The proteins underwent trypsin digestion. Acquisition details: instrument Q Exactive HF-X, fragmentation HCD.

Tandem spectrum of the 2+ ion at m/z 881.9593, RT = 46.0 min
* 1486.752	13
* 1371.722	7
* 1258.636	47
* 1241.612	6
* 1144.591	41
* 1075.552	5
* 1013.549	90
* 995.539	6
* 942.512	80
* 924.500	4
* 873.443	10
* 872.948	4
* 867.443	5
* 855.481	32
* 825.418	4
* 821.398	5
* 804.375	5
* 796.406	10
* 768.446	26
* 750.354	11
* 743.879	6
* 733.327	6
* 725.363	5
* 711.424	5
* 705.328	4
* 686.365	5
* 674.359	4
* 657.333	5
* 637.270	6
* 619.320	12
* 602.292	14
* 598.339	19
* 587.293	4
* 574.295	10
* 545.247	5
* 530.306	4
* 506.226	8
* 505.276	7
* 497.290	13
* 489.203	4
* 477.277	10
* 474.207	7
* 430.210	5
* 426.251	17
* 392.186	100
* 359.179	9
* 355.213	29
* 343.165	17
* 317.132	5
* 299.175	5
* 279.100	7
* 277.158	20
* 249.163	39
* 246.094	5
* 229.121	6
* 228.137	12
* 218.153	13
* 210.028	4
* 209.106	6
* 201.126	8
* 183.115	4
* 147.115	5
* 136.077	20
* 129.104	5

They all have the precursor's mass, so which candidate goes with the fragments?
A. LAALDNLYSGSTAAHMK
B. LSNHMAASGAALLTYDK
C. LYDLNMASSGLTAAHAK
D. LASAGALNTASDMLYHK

Answer: C
The b and y ion matches total 1 for A, 3 for B, 22 for C and 1 for D.

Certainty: 0.99
Assignments:
129.104: y1-H2O
136.077: immonium Y
147.115: y1
201.126: y2-NH3
209.106: int. AH
218.153: y2
228.137: int. LN
229.121: int. DL
246.094: int. NM
249.163: a2
277.158: b2
279.100: int. YD
317.132: int. NMA
343.165: int. DLN
355.213: y3
359.179: int. LNM
392.186: b3
426.251: y4
474.207: int. DLNM
477.277: a4
497.290: y5
505.276: b4
598.339: y6
602.292: b5-NH3
619.320: b5
686.365: y14++
711.424: y7
733.327: b6-NH3
743.879: y15++
750.354: b6
768.446: y8
804.375: b7-NH3
821.398: b7
825.418: y16++
855.481: y9
872.948: prec-H2O++
873.443: prec-NH3++
924.500: y10-H2O
942.512: y10
995.539: y11-H2O
1013.549: y11
1144.591: y12
1241.612: y13-NH3
1258.636: y13
1371.722: y14
1486.752: y15